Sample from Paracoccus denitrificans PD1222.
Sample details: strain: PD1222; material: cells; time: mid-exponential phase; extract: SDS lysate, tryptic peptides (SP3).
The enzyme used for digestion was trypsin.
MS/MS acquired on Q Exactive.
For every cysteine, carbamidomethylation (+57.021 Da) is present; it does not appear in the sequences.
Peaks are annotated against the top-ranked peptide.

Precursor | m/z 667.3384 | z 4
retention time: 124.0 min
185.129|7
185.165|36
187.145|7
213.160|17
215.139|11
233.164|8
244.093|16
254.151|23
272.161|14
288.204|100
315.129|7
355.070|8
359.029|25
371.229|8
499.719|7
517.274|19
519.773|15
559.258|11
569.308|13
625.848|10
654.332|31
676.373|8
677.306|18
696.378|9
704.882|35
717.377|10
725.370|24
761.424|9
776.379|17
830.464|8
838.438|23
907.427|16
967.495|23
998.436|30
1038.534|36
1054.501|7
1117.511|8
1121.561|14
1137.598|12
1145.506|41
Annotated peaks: y2 +LR (288.204) | y5 +GGD (517.274) | y6 +H (654.332) | y7 +A (725.370) | y9 +EL (967.495) | y10 +A (1038.534) | y10^2+ (519.773) | y11 +V (1137.598) | y11^2+ (569.308) | y12^2+ +L (625.848) | y13^2+ +T (676.373) | y14^2+ +G (704.882) | y15^2+ +I (761.424) | b2 +LV (213.160) | b10 (998.436) | b10^2+ (499.719) | b11 +F (1145.506) | a2 (185.165) | a11 (1117.511) | int(LA) (185.129) | int(TL-CO) (187.145) | int(TL) (215.139) | int(AGD) (244.093) | int(IGT-H2O) (254.151) | int(IGT) (272.161) | int(GTLV) (371.229)
Top hit: LVSTHGAGDCFIGTLVAELAHGGDLR
Confidence: firm
Formula: C115H184N34O37S
Matched intensity: 75%
Bond coverage: 13 of 25
Organism: Paracoccus denitrificans
Stretches of unproven order: L1-V2, S3-C10, E18-L19, G22-D24, L25-R26